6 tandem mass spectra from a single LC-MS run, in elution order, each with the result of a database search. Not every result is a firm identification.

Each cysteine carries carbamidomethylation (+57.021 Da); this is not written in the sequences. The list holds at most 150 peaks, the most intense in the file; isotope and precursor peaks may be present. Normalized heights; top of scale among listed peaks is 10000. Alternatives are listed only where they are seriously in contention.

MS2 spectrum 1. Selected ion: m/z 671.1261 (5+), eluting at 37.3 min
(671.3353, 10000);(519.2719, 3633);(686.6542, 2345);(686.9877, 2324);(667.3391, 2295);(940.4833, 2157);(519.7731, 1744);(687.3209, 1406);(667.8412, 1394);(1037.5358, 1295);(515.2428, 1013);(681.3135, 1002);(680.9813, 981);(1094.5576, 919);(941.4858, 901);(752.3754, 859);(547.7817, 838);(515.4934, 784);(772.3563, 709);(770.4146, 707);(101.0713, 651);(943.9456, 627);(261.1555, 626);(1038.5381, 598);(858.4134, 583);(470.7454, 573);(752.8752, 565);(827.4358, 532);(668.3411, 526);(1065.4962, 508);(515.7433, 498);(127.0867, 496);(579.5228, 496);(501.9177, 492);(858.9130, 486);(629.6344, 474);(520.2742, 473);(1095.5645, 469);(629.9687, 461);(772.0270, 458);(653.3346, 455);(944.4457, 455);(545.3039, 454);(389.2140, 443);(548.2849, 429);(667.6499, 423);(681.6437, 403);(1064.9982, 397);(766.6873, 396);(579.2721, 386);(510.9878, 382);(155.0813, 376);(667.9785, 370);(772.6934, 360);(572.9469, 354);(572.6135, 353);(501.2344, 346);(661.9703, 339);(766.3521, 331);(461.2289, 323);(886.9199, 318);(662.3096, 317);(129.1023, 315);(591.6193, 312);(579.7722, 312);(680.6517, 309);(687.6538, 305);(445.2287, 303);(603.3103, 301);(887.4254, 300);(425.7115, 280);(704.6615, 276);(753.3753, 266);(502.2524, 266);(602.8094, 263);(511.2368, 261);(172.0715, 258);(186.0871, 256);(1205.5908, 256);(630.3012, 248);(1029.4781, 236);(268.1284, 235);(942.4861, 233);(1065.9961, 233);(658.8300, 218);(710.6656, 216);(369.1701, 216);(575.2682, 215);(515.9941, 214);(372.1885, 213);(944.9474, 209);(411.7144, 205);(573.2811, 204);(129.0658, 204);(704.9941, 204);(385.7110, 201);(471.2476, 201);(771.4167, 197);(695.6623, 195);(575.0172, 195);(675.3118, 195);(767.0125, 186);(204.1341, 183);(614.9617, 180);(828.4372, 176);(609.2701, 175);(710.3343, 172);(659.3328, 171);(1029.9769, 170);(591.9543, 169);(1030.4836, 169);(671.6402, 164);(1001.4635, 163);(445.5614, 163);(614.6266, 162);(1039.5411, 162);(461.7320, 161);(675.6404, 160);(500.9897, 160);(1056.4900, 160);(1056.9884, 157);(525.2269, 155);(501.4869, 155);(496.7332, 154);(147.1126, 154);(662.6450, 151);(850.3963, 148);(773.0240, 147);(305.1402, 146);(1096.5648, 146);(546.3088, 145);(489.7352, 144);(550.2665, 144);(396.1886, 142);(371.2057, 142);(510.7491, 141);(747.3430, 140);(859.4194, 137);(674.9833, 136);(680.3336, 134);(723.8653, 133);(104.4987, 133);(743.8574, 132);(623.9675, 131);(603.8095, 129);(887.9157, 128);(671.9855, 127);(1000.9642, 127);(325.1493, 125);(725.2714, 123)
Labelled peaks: none made
Leading candidate: no peptide assigned

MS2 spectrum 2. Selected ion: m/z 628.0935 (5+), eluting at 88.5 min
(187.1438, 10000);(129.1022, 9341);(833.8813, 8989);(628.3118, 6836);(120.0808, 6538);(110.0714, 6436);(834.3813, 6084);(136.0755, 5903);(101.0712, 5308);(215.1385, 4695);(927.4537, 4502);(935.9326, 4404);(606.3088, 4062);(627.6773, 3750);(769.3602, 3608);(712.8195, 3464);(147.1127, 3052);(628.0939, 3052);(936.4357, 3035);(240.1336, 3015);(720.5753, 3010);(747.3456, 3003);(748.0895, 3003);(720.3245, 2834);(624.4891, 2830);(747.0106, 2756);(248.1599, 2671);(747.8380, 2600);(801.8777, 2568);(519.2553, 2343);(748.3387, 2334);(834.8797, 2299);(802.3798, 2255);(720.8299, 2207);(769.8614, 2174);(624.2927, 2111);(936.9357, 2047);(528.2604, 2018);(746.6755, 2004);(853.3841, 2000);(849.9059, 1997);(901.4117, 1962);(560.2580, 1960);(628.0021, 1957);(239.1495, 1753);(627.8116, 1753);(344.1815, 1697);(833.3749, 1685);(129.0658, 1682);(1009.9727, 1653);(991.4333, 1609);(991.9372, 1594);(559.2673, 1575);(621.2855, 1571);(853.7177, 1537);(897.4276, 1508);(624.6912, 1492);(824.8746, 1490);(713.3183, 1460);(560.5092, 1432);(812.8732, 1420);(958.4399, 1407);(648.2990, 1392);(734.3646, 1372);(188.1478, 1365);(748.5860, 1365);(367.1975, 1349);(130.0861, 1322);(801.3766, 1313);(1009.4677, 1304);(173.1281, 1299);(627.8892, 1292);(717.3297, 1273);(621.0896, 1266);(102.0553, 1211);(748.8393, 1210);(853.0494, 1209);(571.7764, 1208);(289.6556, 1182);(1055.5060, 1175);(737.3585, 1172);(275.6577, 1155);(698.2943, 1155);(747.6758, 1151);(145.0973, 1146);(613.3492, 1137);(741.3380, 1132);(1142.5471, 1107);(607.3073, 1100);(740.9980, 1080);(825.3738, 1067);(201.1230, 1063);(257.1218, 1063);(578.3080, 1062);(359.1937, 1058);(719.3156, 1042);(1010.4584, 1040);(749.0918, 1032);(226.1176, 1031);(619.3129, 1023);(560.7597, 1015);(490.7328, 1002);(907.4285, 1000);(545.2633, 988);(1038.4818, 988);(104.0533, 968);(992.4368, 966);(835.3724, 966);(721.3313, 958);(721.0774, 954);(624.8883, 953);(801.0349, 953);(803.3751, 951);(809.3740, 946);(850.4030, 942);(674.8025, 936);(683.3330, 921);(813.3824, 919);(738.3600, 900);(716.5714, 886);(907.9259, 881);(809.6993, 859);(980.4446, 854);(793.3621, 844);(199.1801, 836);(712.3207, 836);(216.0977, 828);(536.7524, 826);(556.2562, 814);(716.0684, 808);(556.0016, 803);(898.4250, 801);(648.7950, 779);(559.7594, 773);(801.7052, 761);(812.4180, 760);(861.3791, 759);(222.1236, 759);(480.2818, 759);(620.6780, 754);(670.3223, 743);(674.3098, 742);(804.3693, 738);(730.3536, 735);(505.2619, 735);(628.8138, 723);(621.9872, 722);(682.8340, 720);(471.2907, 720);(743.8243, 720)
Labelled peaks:
m/z 101.0712: Q immonium
m/z 102.0553: E immonium
m/z 104.0533: M immonium
m/z 110.0714: H immonium
m/z 120.0808: b_2-H2O++
m/z 129.1022: y_1-H2O
m/z 130.0861: y_1-NH3
m/z 136.0755: Y immonium
m/z 147.1127: y_1
m/z 239.1495: b_2-H2O
m/z 240.1336: b_2-NH3
m/z 248.1599: y_2
m/z 289.6556: b_5++
m/z 359.1937: y_3-H2O
m/z 490.7328: b_9++
m/z 505.2619: y_4
m/z 559.2673: b_10++
m/z 578.3080: b_5
m/z 606.3088: y_5
m/z 607.3073: y_5 M+1
m/z 624.2927: y_16+++
m/z 717.3297: y_6-NH3
m/z 734.3646: y_6
m/z 746.6755: b_20+++
m/z 747.0106: b_20+++ M+1
m/z 747.3456: b_20+++ M+2
m/z 747.6758: b_20+++ M+3
m/z 793.3621: y_13++
m/z 801.0349: b_21+++
m/z 801.3766: b_21+++ M+1
m/z 801.7052: b_21+++ M+2
m/z 809.3740: y_21+++
m/z 849.9059: y_14++
m/z 850.4030: y_14++ M+1
m/z 853.0494: y_22+++
m/z 853.3841: y_22+++ M+1
m/z 853.7177: y_22+++ M+2
m/z 897.4276: y_7
m/z 898.4250: y_7 M+1
m/z 907.4285: y_15++
m/z 907.9259: y_15++ M+1
m/z 935.9326: y_16++
m/z 936.4357: y_16++ M+1
m/z 936.9357: y_16++ M+2
m/z 980.4446: b_9
m/z 1009.4677: y_17++
m/z 1009.9727: y_17++ M+1
Leading candidate: KQPSHMEAAHFGDLGRSCLDYQTQETK selected as M+2
Conf.: 99%

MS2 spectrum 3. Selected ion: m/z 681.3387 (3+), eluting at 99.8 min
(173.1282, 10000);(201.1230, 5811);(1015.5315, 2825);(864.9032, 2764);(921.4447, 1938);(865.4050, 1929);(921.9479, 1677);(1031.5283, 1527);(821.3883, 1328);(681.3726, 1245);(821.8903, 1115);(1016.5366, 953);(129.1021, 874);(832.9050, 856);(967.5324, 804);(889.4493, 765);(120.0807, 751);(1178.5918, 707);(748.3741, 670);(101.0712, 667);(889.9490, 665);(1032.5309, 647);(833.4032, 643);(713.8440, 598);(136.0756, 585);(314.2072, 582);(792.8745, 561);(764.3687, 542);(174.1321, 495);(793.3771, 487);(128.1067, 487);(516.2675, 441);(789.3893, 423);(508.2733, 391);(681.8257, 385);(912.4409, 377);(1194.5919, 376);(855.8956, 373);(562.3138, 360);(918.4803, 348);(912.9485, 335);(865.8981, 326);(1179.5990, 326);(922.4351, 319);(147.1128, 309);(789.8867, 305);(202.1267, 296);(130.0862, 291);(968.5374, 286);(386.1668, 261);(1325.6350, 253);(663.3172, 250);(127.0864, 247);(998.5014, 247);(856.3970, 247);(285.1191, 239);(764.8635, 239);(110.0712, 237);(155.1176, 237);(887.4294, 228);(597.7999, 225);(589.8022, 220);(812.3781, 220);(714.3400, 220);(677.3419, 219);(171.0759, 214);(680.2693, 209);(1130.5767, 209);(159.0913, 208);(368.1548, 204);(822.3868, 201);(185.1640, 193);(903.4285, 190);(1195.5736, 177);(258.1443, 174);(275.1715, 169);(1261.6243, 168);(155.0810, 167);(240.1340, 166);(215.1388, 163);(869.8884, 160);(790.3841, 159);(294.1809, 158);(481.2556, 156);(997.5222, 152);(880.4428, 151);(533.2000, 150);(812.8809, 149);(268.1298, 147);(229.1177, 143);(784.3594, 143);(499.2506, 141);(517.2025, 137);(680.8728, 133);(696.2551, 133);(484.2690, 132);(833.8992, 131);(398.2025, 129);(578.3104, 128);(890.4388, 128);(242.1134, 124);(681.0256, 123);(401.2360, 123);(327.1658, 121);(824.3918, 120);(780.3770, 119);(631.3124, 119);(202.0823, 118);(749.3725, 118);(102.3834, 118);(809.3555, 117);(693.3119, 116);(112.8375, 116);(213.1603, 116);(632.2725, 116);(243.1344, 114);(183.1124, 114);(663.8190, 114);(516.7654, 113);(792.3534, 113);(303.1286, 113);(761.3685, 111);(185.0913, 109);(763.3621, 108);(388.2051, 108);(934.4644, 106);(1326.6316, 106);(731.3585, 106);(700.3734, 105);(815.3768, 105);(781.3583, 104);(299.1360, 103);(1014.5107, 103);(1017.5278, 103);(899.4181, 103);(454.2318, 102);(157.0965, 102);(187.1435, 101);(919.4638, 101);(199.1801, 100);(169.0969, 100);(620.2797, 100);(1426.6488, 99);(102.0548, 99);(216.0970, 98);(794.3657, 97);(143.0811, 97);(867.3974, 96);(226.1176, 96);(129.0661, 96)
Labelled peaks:
m/z 101.0712: Q immonium
m/z 127.0864: PG-CO internal
m/z 129.1021: y_1-H2O
m/z 130.0862: y_1-NH3
m/z 136.0756: Y immonium
m/z 147.1128: y_1
m/z 155.0810: PG internal
m/z 173.1282: a_2
m/z 174.1321: a_2 M+1
m/z 183.1124: b_2-H2O
m/z 185.1640: VL-CO internal
m/z 201.1230: b_2
m/z 202.0823: SGG internal
m/z 202.1267: b_2 M+1
m/z 213.1603: VL internal
m/z 216.0970: GGT internal
m/z 258.1443: y_2-NH3
m/z 275.1715: y_2
m/z 303.1286: SGGT internal
m/z 314.2072: b_3
m/z 401.2360: b_4
m/z 454.2318: PGIAD internal
m/z 508.2733: y_9++
m/z 562.3138: y_4
m/z 589.8022: y_10++
m/z 663.3172: y_11++
m/z 663.8190: y_11++ M+1
m/z 677.3419: y_5
m/z 713.8440: y_12++
m/z 714.3400: y_12++ M+1
m/z 731.3585: y_6-NH3
m/z 748.3741: y_6
m/z 749.3725: y_6 M+1
m/z 764.3687: y_13++
m/z 764.8635: y_13++ M+1
m/z 784.3594: y_14-NH3++
m/z 789.3893: y_15-CH4SO++
m/z 789.8867: y_15-CH4SO++ M+1
m/z 790.3841: y_15-CH4SO++ M+2
m/z 792.8745: y_14++
m/z 793.3771: y_14++ M+1
m/z 812.3781: y_15-H2O++
m/z 812.8809: y_15-H2O++ M+1
m/z 821.3883: y_15++
m/z 821.8903: y_15++ M+1
m/z 822.3868: y_15++ M+2
m/z 832.9050: y_16-CH4SO++
m/z 833.4032: y_16-CH4SO++ M+1
m/z 833.8992: y_16-CH4SO++ M+2
m/z 855.8956: y_16-H2O++
m/z 856.3970: y_16-H2O++ M+1
m/z 864.9032: y_16++
m/z 865.4050: y_16++ M+1
m/z 889.4493: y_17-CH4SO++
m/z 889.9490: y_17-CH4SO++ M+1
m/z 912.4409: y_17-H2O++
m/z 912.9485: y_17-H2O++ M+1
m/z 918.4803: y_8
m/z 921.4447: y_17++
m/z 921.9479: y_17++ M+1
m/z 997.5222: y_9-H2O
m/z 998.5014: y_9-NH3
m/z 1015.5315: y_9
m/z 1016.5366: y_9 M+1
m/z 1178.5918: y_10
m/z 1179.5990: y_10 M+1
m/z 1325.6350: y_11
m/z 1326.6316: y_11 M+1
Leading candidate: TVLSGGTTM(+15.99)YPGIADRMQK
Conf.: 80%
Alternative assignments: TVLSGGTTMYP(+15.99)GIADRMQK, 15%
The site of the modification is ambiguous.

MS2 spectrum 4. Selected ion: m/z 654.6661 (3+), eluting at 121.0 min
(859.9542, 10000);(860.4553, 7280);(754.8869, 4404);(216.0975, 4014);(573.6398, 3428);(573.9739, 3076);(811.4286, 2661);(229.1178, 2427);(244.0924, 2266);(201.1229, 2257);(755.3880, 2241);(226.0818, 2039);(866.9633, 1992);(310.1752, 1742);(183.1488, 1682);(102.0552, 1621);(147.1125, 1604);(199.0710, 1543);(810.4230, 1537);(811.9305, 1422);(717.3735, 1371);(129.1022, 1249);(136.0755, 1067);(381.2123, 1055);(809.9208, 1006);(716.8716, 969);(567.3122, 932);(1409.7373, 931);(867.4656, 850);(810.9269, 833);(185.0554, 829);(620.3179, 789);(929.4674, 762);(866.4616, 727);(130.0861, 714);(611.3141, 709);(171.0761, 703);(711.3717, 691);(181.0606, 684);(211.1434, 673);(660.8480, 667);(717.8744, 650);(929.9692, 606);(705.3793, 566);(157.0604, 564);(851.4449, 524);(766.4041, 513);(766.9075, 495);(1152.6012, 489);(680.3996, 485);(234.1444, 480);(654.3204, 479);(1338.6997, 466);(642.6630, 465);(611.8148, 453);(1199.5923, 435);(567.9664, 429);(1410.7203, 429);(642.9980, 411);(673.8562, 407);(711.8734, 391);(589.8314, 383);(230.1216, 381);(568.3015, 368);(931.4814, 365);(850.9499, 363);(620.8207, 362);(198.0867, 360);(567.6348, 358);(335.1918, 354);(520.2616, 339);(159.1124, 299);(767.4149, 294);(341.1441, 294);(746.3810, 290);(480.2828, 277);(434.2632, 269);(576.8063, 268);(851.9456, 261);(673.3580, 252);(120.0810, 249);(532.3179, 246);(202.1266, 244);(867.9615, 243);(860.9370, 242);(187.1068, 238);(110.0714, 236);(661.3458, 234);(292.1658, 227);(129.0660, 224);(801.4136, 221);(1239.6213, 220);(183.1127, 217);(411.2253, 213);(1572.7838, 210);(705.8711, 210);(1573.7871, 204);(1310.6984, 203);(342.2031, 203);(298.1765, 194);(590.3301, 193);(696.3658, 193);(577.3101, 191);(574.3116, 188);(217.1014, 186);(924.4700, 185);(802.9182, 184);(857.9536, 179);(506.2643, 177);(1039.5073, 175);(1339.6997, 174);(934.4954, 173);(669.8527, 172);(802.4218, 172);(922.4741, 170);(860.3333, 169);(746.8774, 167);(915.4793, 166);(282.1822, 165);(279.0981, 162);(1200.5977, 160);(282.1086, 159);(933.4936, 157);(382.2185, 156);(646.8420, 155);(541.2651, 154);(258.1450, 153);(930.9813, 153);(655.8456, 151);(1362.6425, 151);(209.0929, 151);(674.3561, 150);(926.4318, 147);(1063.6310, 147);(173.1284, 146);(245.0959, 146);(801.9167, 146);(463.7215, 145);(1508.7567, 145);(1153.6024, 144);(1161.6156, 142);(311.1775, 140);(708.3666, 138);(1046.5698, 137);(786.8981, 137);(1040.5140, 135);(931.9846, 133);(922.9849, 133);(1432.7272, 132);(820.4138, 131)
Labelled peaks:
m/z 102.0552: E immonium
m/z 129.1022: y_1-H2O
m/z 130.0861: y_1-NH3
m/z 136.0755: Y immonium
m/z 147.1125: y_1
m/z 159.1124: SV-CO internal
m/z 173.1284: LS-CO internal
m/z 183.1127: LS-H2O internal
m/z 183.1488: PL-CO internal
m/z 187.1068: SV internal
m/z 201.1229: LS internal
m/z 202.1266: LS internal M+1
m/z 211.1434: PL internal
m/z 216.0975: a_2
m/z 217.1014: a_2 M+1
m/z 226.0818: b_2-H2O
m/z 244.0924: b_2
m/z 245.0959: b_2 M+1
m/z 258.1450: SVA internal
m/z 292.1658: y_2-H2O
m/z 298.1765: PLS internal
m/z 310.1752: y_2
m/z 311.1775: y_2 M+1
m/z 341.1441: b_3
m/z 381.2123: y_3
m/z 382.2185: y_3 M+1
m/z 480.2828: y_4
m/z 532.3179: y_9++
m/z 541.2651: b_5
m/z 567.3122: y_5
m/z 573.6398: y_15+++
m/z 573.9739: y_15+++ M+1
m/z 574.3116: y_15+++ M+2
m/z 589.8314: y_10++
m/z 590.3301: y_10++ M+1
m/z 680.3996: y_6
m/z 711.3717: y_12++
m/z 711.8734: y_12++ M+1
m/z 746.3810: y_13-NH3++
m/z 746.8774: y_13-NH3++ M+1
m/z 754.8869: y_13++
m/z 755.3880: y_13++ M+1
m/z 811.4286: y_14++
m/z 811.9305: y_14++ M+1
m/z 850.9499: y_15-H2O++
m/z 851.4449: y_15-NH3++
m/z 851.9456: y_15-NH3++ M+1
m/z 859.9542: y_15++
m/z 860.4553: y_15++ M+1
m/z 915.4793: y_16-H2O++
m/z 924.4700: y_16++
m/z 1063.6310: y_9
m/z 1161.6156: y_10-NH3
m/z 1508.7567: y_13
Leading candidate: NEPLSNEDRNLLSVAYK
Conf.: 99%

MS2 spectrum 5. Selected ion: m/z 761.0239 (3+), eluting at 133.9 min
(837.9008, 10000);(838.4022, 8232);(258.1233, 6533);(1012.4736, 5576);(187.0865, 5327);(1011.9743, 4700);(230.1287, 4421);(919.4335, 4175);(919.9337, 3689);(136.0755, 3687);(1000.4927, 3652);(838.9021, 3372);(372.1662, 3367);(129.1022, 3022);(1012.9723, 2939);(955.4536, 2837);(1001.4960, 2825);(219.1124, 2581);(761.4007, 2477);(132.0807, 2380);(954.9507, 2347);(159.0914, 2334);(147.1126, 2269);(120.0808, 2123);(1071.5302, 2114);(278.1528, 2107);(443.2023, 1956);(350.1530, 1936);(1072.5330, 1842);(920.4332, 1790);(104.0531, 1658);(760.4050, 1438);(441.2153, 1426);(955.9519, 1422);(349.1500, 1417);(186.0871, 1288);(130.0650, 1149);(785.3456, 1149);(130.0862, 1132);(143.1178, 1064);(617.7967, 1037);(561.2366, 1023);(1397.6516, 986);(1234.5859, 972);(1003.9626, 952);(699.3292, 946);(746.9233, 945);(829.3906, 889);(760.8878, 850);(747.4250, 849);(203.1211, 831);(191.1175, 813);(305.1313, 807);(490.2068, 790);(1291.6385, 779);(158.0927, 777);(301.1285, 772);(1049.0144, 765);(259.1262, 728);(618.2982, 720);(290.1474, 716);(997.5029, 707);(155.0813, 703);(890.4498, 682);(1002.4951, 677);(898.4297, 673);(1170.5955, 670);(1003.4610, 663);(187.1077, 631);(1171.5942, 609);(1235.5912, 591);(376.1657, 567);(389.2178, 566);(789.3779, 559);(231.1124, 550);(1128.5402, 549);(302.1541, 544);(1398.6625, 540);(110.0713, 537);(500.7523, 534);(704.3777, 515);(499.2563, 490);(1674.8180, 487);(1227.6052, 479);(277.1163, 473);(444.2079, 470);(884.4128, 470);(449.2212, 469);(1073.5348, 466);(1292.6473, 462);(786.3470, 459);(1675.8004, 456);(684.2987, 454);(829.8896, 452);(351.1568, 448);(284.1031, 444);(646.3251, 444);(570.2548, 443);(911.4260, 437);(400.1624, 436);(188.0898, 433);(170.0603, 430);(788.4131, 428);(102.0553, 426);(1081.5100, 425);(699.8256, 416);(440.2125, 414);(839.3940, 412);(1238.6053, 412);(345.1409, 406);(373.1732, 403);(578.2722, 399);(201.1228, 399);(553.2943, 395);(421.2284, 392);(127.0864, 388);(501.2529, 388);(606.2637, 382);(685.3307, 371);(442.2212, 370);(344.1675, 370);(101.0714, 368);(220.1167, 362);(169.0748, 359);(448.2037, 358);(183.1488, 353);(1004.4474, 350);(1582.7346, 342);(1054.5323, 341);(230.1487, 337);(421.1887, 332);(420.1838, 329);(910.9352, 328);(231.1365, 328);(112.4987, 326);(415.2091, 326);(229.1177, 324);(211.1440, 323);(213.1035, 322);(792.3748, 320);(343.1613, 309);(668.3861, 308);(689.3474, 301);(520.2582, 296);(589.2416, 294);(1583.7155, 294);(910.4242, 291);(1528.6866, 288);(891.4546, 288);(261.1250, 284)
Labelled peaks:
m/z 102.0553: E immonium
m/z 104.0531: M immonium
m/z 129.1022: y_1-H2O
m/z 130.0862: y_1-NH3
m/z 136.0755: Y immonium
m/z 147.1126: y_1
m/z 158.0927: NA-CO internal
m/z 159.0914: W immonium
m/z 186.0871: NA internal
m/z 201.1228: TV internal
m/z 230.1287: a_2
m/z 258.1233: b_2
m/z 259.1262: b_2 M+1
m/z 261.1250: y_2-NH3
m/z 277.1163: y_4-NH3++
m/z 278.1528: y_2
m/z 301.1285: WN internal
m/z 344.1675: a_3
m/z 345.1409: TNE internal
m/z 349.1500: NAY internal
m/z 372.1662: b_3
m/z 373.1732: b_3 M+1
m/z 415.2091: a_4
m/z 441.2153: y_3
m/z 442.2212: y_3 M+1
m/z 443.2023: b_4
m/z 444.2079: b_4 M+1
m/z 499.2563: y_8++
m/z 570.2548: y_4
m/z 578.2722: a_5
m/z 589.2416: b_5-NH3
m/z 606.2637: b_5
m/z 684.2987: y_5
m/z 699.3292: y_11-NH3++
m/z 699.8256: y_11-NH3++ M+1
m/z 785.3456: y_6
m/z 786.3470: y_6 M+1
m/z 789.3779: y_12++
m/z 829.3906: y_13-NH3++
m/z 829.8896: y_13-NH3++ M+1
m/z 837.9008: y_13++
m/z 838.4022: y_13++ M+1
m/z 838.9021: y_13++ M+2
m/z 898.4297: y_7
m/z 910.4242: y_14-H2O++
m/z 911.4260: b_15-H2O++
m/z 919.4335: y_14++
m/z 919.9337: y_14++ M+1
m/z 920.4332: y_14++ M+2
m/z 954.9507: y_15++
m/z 955.4536: y_15++ M+1
m/z 955.9519: y_15++ M+2
m/z 997.5029: y_8
m/z 1003.4610: y_16-NH3++
m/z 1003.9626: y_16-NH3++ M+1
m/z 1011.9743: y_16++
m/z 1012.4736: y_16++ M+1
m/z 1012.9723: y_16++ M+2
m/z 1081.5100: y_9-NH3
m/z 1397.6516: y_11-NH3
m/z 1398.6625: y_11-NH3 M+1
Leading candidate: AWNAYPYCRTVITNEYMK selected as M+1
Conf.: 95%

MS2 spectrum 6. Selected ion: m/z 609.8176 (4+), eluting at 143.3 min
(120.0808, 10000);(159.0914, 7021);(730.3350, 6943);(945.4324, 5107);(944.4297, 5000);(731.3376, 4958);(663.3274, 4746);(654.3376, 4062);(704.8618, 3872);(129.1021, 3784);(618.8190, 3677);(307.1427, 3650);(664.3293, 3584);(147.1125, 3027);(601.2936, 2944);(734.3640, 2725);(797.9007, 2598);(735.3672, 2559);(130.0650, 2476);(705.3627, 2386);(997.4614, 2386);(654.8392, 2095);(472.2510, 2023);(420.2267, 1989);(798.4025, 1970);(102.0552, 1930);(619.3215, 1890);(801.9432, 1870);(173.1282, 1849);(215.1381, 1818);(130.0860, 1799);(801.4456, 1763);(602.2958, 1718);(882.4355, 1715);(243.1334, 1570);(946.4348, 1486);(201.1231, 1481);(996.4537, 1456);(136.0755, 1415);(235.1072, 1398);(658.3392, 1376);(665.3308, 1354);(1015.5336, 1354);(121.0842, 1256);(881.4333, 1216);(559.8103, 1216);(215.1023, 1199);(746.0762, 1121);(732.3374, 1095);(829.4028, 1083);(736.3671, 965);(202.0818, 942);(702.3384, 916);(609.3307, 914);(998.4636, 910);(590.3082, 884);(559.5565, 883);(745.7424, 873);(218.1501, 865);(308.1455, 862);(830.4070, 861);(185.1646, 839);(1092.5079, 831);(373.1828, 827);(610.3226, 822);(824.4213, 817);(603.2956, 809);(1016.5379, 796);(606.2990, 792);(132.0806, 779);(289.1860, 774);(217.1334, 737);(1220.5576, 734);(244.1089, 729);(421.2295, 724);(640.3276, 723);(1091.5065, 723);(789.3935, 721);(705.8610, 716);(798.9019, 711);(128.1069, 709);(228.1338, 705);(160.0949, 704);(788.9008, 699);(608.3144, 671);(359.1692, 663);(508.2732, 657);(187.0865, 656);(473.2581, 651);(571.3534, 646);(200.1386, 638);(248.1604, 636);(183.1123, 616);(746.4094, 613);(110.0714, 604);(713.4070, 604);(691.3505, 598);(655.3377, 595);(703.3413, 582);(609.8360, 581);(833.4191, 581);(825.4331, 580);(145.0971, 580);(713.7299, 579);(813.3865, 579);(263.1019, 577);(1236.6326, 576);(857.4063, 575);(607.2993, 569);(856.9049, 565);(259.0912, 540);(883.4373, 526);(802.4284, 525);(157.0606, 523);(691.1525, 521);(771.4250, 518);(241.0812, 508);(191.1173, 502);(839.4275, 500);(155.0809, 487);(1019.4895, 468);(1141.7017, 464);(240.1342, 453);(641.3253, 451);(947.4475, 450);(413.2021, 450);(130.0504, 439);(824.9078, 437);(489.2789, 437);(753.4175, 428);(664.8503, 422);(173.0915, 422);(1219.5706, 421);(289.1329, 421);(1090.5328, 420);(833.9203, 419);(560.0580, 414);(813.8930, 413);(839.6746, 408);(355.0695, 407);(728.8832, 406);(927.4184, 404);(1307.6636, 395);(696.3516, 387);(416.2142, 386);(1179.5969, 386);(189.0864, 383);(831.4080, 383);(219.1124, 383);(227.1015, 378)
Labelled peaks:
m/z 102.0552: E immonium
m/z 120.0808: F immonium
m/z 121.0842: F immonium M+1
m/z 129.1021: y_1-H2O
m/z 130.0860: y_1-NH3
m/z 145.0971: y_3++
m/z 147.1125: y_1
m/z 159.0914: W immonium
m/z 160.0949: W immonium M+1
m/z 200.1386: y_2-H2O
m/z 201.1231: y_2-NH3
m/z 215.1381: a_2
m/z 218.1501: y_2
m/z 243.1334: b_2
m/z 289.1860: y_3
m/z 359.1692: AWT internal
m/z 413.2021: b_4-H2O
m/z 416.2142: TSIN internal
m/z 472.2510: LAWT internal
m/z 473.2581: LAWT internal M+1
m/z 489.2789: y_9++
m/z 590.3082: y_11++
m/z 618.8190: y_12++
m/z 619.3215: y_12++ M+1
m/z 640.3276: b_6-H2O
m/z 641.3253: b_6-H2O M+1
m/z 654.3376: y_13++
m/z 654.8392: y_13++ M+1
m/z 655.3377: y_13++ M+2
m/z 658.3392: b_6
m/z 696.3516: y_14-NH3++
m/z 704.8618: y_14++
m/z 705.3627: y_14++ M+1
m/z 705.8610: y_14++ M+2
m/z 753.4175: b_7-H2O
m/z 771.4250: b_7
m/z 788.9008: y_15-H2O++
m/z 797.9007: y_15++
m/z 798.4025: y_15++ M+1
m/z 798.9019: y_15++ M+2
m/z 824.4213: y_16-H2O++
m/z 824.9078: y_16-NH3++
m/z 833.4191: y_16++
m/z 833.9203: y_16++ M+1
m/z 1236.6326: y_12
m/z 1307.6636: y_13
Leading candidate: IETSINLAWTAGSN(+0.98)NTRFGIAAK
Conf.: 90%
Alternative assignments: IETSINLAWTAGSNN(+0.98)TRFGIAAK, 5%
The site of the modification is ambiguous.

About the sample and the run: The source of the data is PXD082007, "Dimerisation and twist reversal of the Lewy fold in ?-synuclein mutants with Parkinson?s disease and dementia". The sample was taken from Homo sapiens. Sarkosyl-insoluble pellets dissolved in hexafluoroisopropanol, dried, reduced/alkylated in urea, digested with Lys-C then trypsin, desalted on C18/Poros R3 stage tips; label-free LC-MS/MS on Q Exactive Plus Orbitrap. Conditions of this sample: material: brain; extract: sarkosyl-insoluble fraction; method: label-free LC-MS/MS, Q Exactive Plus. Protease for the digest: trypsin. Fragmentation technique: HCD.